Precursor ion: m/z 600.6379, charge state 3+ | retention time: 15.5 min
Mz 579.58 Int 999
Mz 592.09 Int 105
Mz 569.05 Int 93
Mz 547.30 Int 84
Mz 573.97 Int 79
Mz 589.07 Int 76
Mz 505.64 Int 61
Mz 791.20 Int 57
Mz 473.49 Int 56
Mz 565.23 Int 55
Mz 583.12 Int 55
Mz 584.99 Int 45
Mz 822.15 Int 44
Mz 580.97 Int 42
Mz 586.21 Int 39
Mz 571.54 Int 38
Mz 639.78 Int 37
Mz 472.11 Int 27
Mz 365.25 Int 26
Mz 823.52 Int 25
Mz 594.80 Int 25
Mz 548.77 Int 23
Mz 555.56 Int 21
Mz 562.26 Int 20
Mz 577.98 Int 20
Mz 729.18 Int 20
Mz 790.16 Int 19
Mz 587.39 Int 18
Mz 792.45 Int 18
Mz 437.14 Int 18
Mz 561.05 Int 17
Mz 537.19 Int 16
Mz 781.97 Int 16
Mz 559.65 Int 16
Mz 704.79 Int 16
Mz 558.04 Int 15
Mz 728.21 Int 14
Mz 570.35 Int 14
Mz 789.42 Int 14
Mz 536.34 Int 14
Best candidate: (tmt)-YGPEDK(tmt)ENM(ox)SR
Assignment confidence: highly likely
Modified residues: a TMT 6/10/11-plex tag on the N-terminus, a TMT 6/10/11-plex tag on K6 and oxidation on M9; Intensity explained: 5%; Cleavages seen: 1 of 10; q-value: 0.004; Species: Homo sapiens; Observed mass: 1798.892 Da; Residues the ladder does not order: Y1-P3, E4-R11
Labelled peaks: 365.25 is a1, 547.30 is b3

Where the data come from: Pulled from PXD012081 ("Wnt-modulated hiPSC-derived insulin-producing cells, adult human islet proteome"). The sample derives from Homo sapiens. Sample conditions: run type: fraction series; material: hiPSC-derived pancreatic endocrine cells and adult pancreatic islets (mixed in TMT pool); extract: basic pH reversed-phase peptide fraction. Protease used: trypsin. MS instrument: Orbitrap Fusion | fragmentation: CID. MS2 resolution: low (0.5 m/z tolerance).